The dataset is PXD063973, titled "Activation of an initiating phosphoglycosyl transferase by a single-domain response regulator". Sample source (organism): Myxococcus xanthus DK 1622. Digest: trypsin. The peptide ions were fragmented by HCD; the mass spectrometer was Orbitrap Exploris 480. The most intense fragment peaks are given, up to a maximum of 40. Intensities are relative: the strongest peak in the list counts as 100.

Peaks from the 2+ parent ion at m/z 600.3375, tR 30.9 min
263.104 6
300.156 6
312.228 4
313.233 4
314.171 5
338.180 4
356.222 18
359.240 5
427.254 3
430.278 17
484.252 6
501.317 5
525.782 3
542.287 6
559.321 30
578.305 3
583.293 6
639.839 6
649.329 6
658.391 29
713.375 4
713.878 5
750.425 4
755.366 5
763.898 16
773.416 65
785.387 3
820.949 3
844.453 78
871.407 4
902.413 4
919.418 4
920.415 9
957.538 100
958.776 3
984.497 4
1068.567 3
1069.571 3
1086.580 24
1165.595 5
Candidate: IELADVEAALR
Certainty: confident
Modified residues: none | Mass error: +3.9 ppm | Share of listed intensity explained: 76% | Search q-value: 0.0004 | Protein: Non-ribosomal peptide synthetase/polyketide synthase (MXAN_3779, Q1D5W2) | Residues: 6224-6234 | Organism: Myxococcus xanthus | Precursor neutral mass: 1198.660 Da | Stretches of unproven order: A9-R11
Labelled peaks: 957.54 [y9], 844.45 [y8], 773.42 [y7], 559.32 [y5], 658.39 [y6], 1086.58 [y10], 356.22 [b3], 430.28 [y4], 300.16 [int. LAD], 542.29 [b5], 314.17 [int. ELA], 359.24 [y3], 1069.57 [y10-H2O isotope], 1068.57 [y10-H2O], 427.25 [b4]